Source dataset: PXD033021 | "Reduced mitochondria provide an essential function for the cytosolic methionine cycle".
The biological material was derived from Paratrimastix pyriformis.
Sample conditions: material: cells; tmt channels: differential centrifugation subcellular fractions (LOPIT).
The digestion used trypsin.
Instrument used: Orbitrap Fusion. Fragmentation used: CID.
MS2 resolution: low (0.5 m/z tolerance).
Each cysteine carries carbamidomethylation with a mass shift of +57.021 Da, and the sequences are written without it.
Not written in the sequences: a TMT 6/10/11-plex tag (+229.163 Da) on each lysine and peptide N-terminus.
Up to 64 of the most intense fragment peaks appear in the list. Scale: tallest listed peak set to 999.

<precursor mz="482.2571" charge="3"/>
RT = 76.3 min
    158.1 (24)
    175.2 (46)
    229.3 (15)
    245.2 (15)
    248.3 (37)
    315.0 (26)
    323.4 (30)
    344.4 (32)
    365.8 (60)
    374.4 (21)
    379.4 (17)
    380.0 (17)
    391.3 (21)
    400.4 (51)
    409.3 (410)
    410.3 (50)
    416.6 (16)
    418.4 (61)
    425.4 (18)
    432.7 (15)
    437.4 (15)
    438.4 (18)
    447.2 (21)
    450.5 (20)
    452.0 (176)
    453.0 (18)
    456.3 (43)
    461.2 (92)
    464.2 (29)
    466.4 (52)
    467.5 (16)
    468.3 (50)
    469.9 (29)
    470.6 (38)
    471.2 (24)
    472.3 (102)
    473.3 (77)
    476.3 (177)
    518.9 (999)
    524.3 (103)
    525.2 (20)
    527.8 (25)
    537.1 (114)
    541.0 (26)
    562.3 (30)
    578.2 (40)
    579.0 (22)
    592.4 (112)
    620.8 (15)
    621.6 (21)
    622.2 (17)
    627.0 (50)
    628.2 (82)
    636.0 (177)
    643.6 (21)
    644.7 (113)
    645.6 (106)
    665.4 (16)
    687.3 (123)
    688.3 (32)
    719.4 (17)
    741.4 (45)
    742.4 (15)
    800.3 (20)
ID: RVCIYDFSR
Confidence in the match: almost certain
PTMs: only the fixed ones
Molecular formula: C61[13C]4H102N17[15N]O17S
Theoretical neutral mass: 1443.7496 Da
Bonds covered: 5 of 8
From protein: glutamate--tRNA ligase (PAPYR_6554, A0ABQ8UM84)
Position in protein: 462-470
Species: Paratrimastix pyriformis
Observed mass: 1443.749 Da
Residues the ladder does not order: R1-I4
Peak labels: 158.1: y1-NH3, 175.2: y1, 344.4: y5²⁺, 391.3: y3-H2O, 409.3: y3, 410.3: y3 M+1, 461.2: b5²⁺, 476.3: prec-H2O³⁺, 518.9: b6²⁺, 524.3: y4, 525.2: y4 M+1, 592.4: b7²⁺, 636.0: b8²⁺, 687.3: y5, 688.3: y5 M+1, 741.4: b4-NH3, 742.4: b4-NH3 M+1